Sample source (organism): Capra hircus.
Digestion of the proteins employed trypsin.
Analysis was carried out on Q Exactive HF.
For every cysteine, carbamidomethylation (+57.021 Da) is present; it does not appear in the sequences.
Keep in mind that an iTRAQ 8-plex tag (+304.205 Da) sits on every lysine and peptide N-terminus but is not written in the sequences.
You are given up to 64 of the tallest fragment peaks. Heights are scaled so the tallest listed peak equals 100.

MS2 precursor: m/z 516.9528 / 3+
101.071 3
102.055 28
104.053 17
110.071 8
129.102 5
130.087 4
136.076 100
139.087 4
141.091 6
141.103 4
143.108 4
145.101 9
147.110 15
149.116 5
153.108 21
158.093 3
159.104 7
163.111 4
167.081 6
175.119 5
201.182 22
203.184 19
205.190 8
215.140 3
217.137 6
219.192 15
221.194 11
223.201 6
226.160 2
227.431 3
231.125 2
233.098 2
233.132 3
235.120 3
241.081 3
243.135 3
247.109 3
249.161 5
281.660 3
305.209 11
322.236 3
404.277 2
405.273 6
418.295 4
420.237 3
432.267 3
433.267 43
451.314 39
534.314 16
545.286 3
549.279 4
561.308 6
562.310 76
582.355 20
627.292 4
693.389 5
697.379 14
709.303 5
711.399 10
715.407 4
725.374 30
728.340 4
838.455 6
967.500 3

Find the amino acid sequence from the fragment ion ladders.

The precursor's neutral mass is 1547.837 Da, given m/z 516.9528 and charge 3+.

The y series goes from the C-terminus, and its starting value is water plus a proton (19.018):
y1 451.314: +432.296 = K(+304.21)
y2 582.355: +131.041 = M
y3 711.399: +129.044 = E
Last y -> MH+ (whole peptide): 837.44 = a stretch that the mass alone does not identify

b series, N-terminal end first, starting from the mass of a proton (1.007):
b1 433.267: +432.260 = Q with the terminal +304.21
b2 562.310: +129.043 = E
b3 725.374: +163.064 = Y
b4 838.455: +113.081 = L/I
b5 967.500: +129.045 = E
The gap from the last b ion to the whole peptide (MH+, less water) is 563.33, which corresponds to tentatively K(+304.21) + M, order unknown

The peptide that matches is QEYLEMK, with a calculated mass of 1547.848 Da. Note that the steps do not separate L from I.

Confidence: firm
Annotation:
* 451.314 = y1
* 226.160 = y1^2
* 582.355 = y2
* 711.399 = y3
* 433.267 = b1
* 562.310 = b2
* 725.374 = b3
* 838.455 = b4
* 967.500 = b5
* 693.389 = y3-18
* 545.286 = b2-17
* 405.273 = a1
* 534.314 = a2
* 697.379 = a3
* 101.071 = Q immonium
* 102.055 = E immonium
* 104.053 = M immonium
* 136.076 = Y immonium
* 305.209 = cleaved tag